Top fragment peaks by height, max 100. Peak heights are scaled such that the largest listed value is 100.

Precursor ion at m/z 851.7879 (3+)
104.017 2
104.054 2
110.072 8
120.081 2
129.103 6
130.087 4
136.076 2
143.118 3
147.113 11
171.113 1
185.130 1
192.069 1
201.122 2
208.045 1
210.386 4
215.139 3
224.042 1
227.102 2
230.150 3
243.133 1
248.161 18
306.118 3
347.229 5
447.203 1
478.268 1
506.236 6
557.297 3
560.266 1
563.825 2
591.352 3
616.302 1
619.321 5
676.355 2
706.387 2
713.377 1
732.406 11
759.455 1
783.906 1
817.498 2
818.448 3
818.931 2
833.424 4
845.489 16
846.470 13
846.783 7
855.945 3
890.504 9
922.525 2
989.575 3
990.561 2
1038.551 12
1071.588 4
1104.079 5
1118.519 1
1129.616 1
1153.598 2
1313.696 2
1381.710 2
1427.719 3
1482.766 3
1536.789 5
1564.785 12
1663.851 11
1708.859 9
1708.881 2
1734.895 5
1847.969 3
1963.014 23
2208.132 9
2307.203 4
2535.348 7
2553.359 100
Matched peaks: 104.054 (imm. M), 110.072 (imm. H), 129.103 (y1-H2O), 130.087 (y1-NH3), 136.076 (imm. Y), 143.118 (internal VA-CO), 147.113 (y1), 171.113 (internal VA), 185.130 (internal AI), 201.122 (internal VT), 227.102 (internal PE), 230.150 (y2-H2O), 248.161 (y2), 347.229 (y3), 478.268 (y4), 506.236 (b4), 563.825 (y10^2), 591.352 (y5), 619.321 (b5), 676.355 (y12-NH3^2), 706.387 (y6), 713.377 (y13^2), 732.406 (b6), 817.498 (a7), 845.489 (b7), 890.504 (y8), 989.575 (y9), 1038.551 (b19^2), 1071.588 (b9), 1104.079 (b20^2), 1153.598 (b21^2), 1313.696 (b12), 1427.719 (b13), 1482.766 (y14), 1536.789 (a14), 1564.785 (b14), 1663.851 (b15), 1708.859 (y16), 1734.895 (b16), 1847.969 (b17), 1963.014 (b18), 2553.359 (prec)
Best match: RYADIIIPEGGQNHVAIDLMVTK
Probability correct: 99%
Mods: none; Molecular formula: C113H185N31O34S; Theoretical neutral mass: 2552.3421 Da; Bond coverage: 17 of 22; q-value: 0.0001; Taxon: Bacillus subtilis; Precursor neutral mass: 2552.342 Da

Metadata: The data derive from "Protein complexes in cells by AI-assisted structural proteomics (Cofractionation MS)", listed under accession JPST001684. Taxonomy: Bacillus subtilis subsp. subtilis str. 168. Sample conditions: strain: 168. Digestion enzyme: trypsin. The instrument used was Q Exactive.